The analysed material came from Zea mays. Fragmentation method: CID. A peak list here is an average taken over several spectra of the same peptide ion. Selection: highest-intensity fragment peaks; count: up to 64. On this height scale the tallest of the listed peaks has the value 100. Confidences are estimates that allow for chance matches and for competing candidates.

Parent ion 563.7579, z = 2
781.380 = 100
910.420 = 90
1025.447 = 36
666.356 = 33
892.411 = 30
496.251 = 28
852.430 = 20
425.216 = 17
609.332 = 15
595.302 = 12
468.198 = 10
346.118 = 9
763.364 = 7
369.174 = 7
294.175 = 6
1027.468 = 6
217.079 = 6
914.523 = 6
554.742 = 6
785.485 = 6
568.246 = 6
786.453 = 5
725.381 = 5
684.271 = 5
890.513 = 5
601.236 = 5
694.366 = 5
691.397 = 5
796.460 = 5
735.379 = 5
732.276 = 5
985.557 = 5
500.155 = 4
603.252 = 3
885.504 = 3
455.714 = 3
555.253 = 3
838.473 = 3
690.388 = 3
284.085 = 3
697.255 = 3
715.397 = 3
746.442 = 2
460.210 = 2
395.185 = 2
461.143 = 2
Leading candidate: TDEN(deam)GIAMFK
Confidence: 99%
Alternatives: nothing close
Molecular formula: C48H75N11O18S | Monoisotopic mass: 1125.5012 Da | Matched intensity: 71% | Backbone bonds with an ion: 8 of 9
Peak identities:
217.079 b2
294.175 y2
346.118 b3
425.216 y3
455.714 y8^2
461.143 b4
496.251 y4
500.155 b5-H2O
554.742 prec-H2O^2
555.253 prec-H2O^2 isotope
609.332 y5
666.356 y6
684.271 b7-H2O
781.380 y7
892.411 y8-H2O
910.420 y8
1025.447 y9